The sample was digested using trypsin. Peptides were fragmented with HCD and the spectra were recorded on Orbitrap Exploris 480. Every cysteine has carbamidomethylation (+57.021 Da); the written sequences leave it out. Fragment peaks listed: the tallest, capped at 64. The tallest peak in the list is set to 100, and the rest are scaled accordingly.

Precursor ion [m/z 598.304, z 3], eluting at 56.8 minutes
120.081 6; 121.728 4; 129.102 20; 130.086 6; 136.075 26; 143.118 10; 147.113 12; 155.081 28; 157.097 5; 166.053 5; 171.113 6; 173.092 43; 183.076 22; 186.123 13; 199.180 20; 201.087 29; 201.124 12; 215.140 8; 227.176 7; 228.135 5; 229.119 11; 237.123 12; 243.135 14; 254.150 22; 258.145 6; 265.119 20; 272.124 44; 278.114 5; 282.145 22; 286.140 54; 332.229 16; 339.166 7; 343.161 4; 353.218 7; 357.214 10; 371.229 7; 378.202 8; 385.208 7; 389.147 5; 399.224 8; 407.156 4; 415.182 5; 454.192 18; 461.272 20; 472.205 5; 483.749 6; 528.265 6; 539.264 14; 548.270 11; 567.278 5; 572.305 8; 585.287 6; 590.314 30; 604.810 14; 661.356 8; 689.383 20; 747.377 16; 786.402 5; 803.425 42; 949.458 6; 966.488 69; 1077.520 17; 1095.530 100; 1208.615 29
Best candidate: EAVGDLIEYNVEEGKK, confident, 99%
Modified residues: none | Chemical formula: C78H125N19O29 | Matched intensity: 86% | Precursor neutral mass: 1791.890 Da
Matched peaks: 147.113 [y1], 332.229 [y3], 461.272 [y4], 590.314 [y5], 689.383 [y6], 803.425 [y7], 966.488 [y8], 483.749 [y8 2+], 1095.530 [y9], 548.270 [y9 2+], 1208.615 [y10], 604.810 [y10 2+], 661.356 [y11 2+], 747.377 [y13 2+], 201.087 [b2], 472.205 [b5], 585.287 [b6], 129.102 [y1-H2O], 130.086 [y1-NH3], 572.305 [y5-H2O], 786.402 [y7-NH3], 949.458 [y8-NH3], 1077.520 [y9-H2O], 539.264 [y9-H2O 2+], 183.076 [b2-H2O], 282.145 [b3-H2O], 339.166 [b4-H2O], 454.192 [b5-H2O], 567.278 [b6-H2O], 173.092 [a2], 143.118 [int AV-CO], 157.097 [int VG], 171.113 [int AV], 186.123 [int GK], 199.180 [int LI-CO], 201.124 [int DL-CO], 215.140 [int IE-CO], 227.176 [int LI], 228.135 [int AVG], 229.119 [int DL], 243.135 [int IE], 272.124 [int VGD], 278.114 [int YN], 286.140 [int GDL], 343.161 [int NVE], 385.208 [int VGDL], 389.147 [int EYN-H2O], 399.224 [int GDLI], 407.156 [int EYN], 415.182 [int VEEG], 136.075 [immonium Y]